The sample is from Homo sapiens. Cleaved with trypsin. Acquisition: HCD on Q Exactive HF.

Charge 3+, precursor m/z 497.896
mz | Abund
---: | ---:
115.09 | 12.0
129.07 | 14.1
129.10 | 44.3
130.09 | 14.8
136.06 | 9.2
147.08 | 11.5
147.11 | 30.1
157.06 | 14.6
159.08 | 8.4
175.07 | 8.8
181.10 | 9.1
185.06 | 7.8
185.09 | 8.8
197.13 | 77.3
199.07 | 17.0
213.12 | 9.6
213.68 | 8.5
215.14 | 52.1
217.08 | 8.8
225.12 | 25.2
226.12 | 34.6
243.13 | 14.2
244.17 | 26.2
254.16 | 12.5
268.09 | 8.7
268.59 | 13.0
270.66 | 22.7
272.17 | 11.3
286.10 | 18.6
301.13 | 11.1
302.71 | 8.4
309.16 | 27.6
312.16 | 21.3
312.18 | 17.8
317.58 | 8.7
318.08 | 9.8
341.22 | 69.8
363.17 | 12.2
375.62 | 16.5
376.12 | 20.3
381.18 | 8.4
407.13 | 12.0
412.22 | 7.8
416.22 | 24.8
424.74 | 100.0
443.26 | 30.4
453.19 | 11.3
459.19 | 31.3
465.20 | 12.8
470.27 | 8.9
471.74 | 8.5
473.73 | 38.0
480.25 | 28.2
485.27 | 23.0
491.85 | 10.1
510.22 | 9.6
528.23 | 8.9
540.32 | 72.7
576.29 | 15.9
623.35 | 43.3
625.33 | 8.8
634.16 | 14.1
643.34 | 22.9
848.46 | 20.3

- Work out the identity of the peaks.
  y_1-18 129.10, y_1-17 130.09, y_1 147.11, a_2 215.14, b_2-18 225.12, b_2 243.13, y_5^2+ 270.66, b_3-18 312.16, y_6-98^2+ 312.18, PQT[+79.9663] internal 407.13, y_8-98^2+ 424.74, y_4 443.26, y_8^2+ 473.73, b_5-18 528.23, y_5 540.32, y_11-98^2+ 576.29, y_6-98 623.35, y_8-98 848.46

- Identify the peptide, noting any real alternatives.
  ELSSEPQT[+79.9663]PPAQK
Match confidence: near certain